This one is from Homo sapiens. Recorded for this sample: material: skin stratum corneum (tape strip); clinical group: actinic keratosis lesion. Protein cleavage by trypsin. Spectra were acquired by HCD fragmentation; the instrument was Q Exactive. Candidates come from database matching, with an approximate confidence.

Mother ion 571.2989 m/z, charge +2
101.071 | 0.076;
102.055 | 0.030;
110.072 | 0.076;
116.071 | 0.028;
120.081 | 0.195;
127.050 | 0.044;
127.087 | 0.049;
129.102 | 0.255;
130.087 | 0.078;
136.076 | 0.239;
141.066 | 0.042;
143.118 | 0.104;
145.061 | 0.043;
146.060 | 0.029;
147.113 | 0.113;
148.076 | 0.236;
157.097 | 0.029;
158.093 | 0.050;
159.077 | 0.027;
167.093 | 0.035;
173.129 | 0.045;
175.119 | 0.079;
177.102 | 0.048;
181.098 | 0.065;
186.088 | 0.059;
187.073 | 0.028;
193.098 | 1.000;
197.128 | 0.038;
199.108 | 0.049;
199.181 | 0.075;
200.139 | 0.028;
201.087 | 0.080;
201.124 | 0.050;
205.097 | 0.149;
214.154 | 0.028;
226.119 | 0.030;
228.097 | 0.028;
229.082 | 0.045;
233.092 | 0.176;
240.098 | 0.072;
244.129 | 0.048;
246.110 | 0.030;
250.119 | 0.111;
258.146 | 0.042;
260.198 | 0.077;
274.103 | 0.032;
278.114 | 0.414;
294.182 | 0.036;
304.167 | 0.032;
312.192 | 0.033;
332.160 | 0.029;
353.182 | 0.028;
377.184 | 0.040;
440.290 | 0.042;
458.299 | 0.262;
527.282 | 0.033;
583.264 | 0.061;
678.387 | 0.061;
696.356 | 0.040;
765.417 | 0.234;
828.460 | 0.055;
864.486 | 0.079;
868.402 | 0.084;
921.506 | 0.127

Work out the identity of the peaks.
y1 +K at 147.113 | y2 +L at 260.198 | y4 +PT at 458.299 | y6 +GY at 678.387 | y7 +S at 765.417 | y8 +V at 864.486 | y9 +G at 921.506 | b2 +[Carbamidomethyl]-YG at 278.114 | b3 +V at 377.184 | y1-H2O at 129.102 | y1-NH3 at 130.087 | y4-H2O at 440.290 | a1 at 193.098 | a2 at 250.119 | int(SG-H2O) at 127.050 | int(SG) at 145.061 | int(GV) at 157.097 | int(PT-H2O) at 181.098 | int(PT) at 199.108 | int(GVS-H2O) at 226.119 | int(GVS) at 244.129 | int(PTL-H2O) at 294.182 | int(PTL) at 312.192 | Y immonium at 136.076

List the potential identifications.
  [Carbamidomethyl]-YGVSGYPTLK - fairly high, 85%
  none of these - very low, 15%

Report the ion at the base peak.
m/z 193.098 is due to a1, that is, the first residue (Y), charge 1+, minus CO.

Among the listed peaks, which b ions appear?
b2 and b3.

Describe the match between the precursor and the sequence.
theoretical_mz=571.2980; error=+1.5 ppm.